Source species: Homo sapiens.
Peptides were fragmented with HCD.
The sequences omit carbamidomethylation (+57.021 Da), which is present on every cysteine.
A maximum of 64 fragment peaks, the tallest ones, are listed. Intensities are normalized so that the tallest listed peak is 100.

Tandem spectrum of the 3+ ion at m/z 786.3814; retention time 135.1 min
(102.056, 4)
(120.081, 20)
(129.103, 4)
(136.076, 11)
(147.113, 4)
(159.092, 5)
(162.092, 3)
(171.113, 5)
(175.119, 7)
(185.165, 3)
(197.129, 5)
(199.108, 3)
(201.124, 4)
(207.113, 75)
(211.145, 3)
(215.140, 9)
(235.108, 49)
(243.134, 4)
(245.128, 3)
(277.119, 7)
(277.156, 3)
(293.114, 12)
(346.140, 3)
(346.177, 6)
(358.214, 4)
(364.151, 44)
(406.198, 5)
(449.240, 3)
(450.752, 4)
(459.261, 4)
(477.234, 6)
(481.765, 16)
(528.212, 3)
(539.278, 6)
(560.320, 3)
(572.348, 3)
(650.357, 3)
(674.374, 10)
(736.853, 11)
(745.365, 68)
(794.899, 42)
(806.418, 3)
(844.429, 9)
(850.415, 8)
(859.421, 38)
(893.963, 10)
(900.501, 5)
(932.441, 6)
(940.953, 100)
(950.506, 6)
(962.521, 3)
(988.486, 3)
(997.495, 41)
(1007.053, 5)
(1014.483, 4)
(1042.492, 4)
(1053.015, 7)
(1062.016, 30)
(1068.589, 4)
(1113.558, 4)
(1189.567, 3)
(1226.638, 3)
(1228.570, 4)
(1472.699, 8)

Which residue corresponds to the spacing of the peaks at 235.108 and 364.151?
They sit 129.043 apart, and that matches glutamine (Q) with deamidation (residue mass 129.043).

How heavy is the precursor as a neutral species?
From (m/z − 1.00728) × 3 we get 2356.122 Da.

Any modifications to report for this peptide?
Yes. Reportable: deamidation on Q3.

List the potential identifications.
SFQ(+0.98)IYEVPWEDRMSLVNSR, 99%

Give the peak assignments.
940.953  y15^2+
207.113  a2
745.365  y12^2+
235.108  b2
364.151  b3
794.899  y13^2+
997.495  y16^2+
859.421  y14^2+
1062.016  y17^2+
120.081  imm F
481.765  y8^2+
293.114  int. YE
736.853  y12-17^2+
136.076  imm Y
215.140  int. Q(+0.98)I-28
850.415  y14-18^2+
1472.699  y12-17
1053.015  y17-18^2+
175.119  y1
277.119  int. FQ(+0.98)
477.234  b4
539.278  y9^2+
932.441  y15-17^2+
159.092  imm W
197.129  int. VP
406.198  int. Q(+0.98)IY
243.134  int. Q(+0.98)I
201.124  int. SL
102.056  imm E
528.212  int. PWED
346.140  b3-18
806.418  y7
962.521  y8
1189.567  y10-17
245.128  y2-17
277.156  int. IY
449.240  a4
988.486  y16-18^2+